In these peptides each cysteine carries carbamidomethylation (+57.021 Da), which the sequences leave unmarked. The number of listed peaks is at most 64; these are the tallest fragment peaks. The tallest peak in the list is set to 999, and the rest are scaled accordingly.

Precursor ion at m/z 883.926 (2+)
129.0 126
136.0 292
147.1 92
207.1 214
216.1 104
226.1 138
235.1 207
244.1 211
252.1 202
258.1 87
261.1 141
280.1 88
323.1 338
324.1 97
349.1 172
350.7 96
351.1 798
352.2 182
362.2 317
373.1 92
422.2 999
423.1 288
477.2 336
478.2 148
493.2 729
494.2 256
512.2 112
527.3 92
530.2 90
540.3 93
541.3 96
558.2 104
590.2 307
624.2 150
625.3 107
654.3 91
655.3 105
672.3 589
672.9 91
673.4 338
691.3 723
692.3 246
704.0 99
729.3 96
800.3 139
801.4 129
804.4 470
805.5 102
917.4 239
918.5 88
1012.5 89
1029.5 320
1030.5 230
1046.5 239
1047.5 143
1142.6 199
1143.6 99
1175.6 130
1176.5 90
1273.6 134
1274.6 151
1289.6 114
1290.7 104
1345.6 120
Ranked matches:
1. YANENEELITLDSQK | near certain
PTMs: none
Explained intensity: 40%
Bonds covered: 12 of 14
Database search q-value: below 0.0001
From protein: Phenylalanine--tRNA ligase beta subunit (pheT, Q113M0)
Observed mass: 1765.837 Da
Order not shown by the fragments: Y1-A2, S13-Q14
Fragment matches:
129.0 126 y1-18
136.0 292 unknown
147.1 92 y1
207.1 214 a2
216.1 104 unknown
226.1 138 unknown
235.1 207 b2
244.1 211 unknown
252.1 202 unknown
258.1 87 y2-17
261.1 141 unknown
280.1 88 unknown
323.1 338 unknown
324.1 97 unknown
349.1 172 b3
350.7 96 unknown
351.1 798 unknown
352.2 182 unknown
362.2 317 y3
373.1 92 unknown
422.2 999 unknown
423.1 288 unknown
477.2 336 y4
478.2 148 b4
493.2 729 unknown
494.2 256 unknown
512.2 112 unknown
527.3 92 unknown
530.2 90 unknown
540.3 93 unknown
541.3 96 unknown
558.2 104 unknown
590.2 307 y5
624.2 150 unknown
625.3 107 unknown
654.3 91 unknown
655.3 105 unknown
672.3 589 unknown
672.9 91 unknown
673.4 338 unknown
691.3 723 y6
692.3 246 y6 13C
704.0 99 unknown
729.3 96 unknown
800.3 139 unknown
801.4 129 unknown
804.4 470 y7
805.5 102 y7 13C
917.4 239 y8
918.5 88 y8 13C
1012.5 89 unknown
1029.5 320 y9-17
1030.5 230 y9-17 13C
1046.5 239 y9
1047.5 143 y9 13C
1142.6 199 unknown
1143.6 99 unknown
1175.6 130 y10
1176.5 90 y10 13C
1273.6 134 b11-17
1274.6 151 unknown
1289.6 114 y11
1290.7 104 y11 13C
1345.6 120 unknown

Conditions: Species sampled: Trichodesmium erythraeum IMS101. Sample details: strain: IMS101. Peptides were generated by digestion with trypsin. Acquired on Orbitrap Fusion. Fragments were measured at unit resolution, so match them within 0.5 m/z.